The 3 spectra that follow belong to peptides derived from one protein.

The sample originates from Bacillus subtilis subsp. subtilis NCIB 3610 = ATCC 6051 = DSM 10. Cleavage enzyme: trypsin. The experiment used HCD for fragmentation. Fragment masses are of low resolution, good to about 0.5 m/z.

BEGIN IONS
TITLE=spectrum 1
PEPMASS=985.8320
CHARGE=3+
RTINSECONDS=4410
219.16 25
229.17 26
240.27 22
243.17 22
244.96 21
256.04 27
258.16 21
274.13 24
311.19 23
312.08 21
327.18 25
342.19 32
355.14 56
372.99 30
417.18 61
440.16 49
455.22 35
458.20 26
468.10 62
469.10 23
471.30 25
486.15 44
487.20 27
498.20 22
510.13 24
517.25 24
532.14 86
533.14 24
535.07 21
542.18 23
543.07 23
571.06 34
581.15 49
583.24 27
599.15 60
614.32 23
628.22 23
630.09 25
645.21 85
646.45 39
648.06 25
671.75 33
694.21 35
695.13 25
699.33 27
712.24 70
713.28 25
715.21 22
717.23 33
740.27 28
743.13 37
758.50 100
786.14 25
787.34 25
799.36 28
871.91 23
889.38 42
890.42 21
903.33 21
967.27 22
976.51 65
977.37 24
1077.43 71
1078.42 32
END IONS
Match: EQDLLLSC(cam)GETISSVVFTSMLLDNGVK
ID confidence: 0.99
Ion assignments:
b3 372.99
y4 417.18
b4-H2O 468.10
b4 486.15
y5 532.14
y5 iso1 533.14
b5-H2O 581.15
b5 599.15
y6-NH3 628.22
y6 645.21
b6 712.24
b6 iso1 713.28
y7-H2O 740.27
y7 or b14-H2O 2+ 758.50
b7 or y15 2+ 799.36
y8 889.38
y8 iso1 890.42
y9 976.51
y9 iso1 977.37
y10 1077.43
y10 iso1 1078.42

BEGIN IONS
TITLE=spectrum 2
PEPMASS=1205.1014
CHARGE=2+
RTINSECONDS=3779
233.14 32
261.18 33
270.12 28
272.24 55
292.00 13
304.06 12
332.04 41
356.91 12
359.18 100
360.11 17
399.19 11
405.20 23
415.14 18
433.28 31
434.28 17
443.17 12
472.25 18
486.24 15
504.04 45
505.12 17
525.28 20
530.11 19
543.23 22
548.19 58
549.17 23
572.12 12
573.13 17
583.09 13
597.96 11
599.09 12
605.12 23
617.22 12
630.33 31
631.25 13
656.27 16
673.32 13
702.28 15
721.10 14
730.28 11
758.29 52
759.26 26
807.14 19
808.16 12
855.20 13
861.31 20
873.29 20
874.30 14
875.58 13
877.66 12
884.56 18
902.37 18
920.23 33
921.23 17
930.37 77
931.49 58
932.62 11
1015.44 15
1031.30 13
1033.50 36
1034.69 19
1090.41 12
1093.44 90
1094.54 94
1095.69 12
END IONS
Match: GDPYATDSLLGLLYGDQSAISPR
ID confidence: 0.99
Ion assignments:
b3 270.12
y2 272.24
y3 359.18
y3 iso1 360.11
a4 405.20
b4-H2O 415.14
b4 433.28
y4 472.25
b5-H2O 486.24
b5 504.04
b5 iso1 505.12
y5-H2O 525.28
y5 543.23
b6 605.12
y6 630.33
y6 iso1 631.25
b7-H2O 702.28
y7 758.29
y7 iso1 759.26
b8 807.14
b8 iso1 808.16
y8 873.29
y8 iso1 874.30
b9-H2O 902.37
b9 920.23
b9 iso1 921.23
y9 930.37
y9 iso1 931.49
b10-H2O 1015.44
b10 1033.50
b10 iso1 1034.69
b11 1090.41
y10 1093.44

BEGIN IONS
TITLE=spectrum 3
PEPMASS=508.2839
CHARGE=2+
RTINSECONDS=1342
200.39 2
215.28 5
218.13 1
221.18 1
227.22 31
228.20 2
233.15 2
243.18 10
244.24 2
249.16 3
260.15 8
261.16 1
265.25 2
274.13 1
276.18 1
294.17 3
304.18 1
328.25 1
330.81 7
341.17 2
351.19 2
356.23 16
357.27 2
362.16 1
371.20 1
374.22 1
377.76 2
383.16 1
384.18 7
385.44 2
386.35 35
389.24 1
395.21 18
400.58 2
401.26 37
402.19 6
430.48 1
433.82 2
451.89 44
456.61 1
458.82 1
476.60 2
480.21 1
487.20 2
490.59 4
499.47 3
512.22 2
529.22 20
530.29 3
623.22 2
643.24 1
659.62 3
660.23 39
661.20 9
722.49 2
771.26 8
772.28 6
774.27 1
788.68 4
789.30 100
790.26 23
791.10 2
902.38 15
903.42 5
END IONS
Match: IIEMKPER
ID confidence: 0.99
Ion assignments:
b2 227.22
y5 2+ 330.81
b3 356.23
b3 iso1 357.27
y3-NH3 384.18
y6-H2O 2+ 386.35
y6 2+ 395.21
y3 401.26
y3 iso1 402.19
y7 2+ 451.89
y4 529.22
y4 iso1 530.29
y5 660.23
y5 iso1 661.20
y6-H2O 771.26
y6 789.30
y6 iso1 790.26
y7 902.38
y7 iso1 903.42

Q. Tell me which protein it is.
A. Aspartokinase 1 (dapG, Q04795).

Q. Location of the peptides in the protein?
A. GDPYATDSLLGLLYGDQSAISPR (47-69), EQDLLLSCGETISSVVFTSMLLDNGVK (70-96), IIEMKPER (118-125).

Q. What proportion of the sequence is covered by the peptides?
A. Of 404 residues, they cover 58 (14%).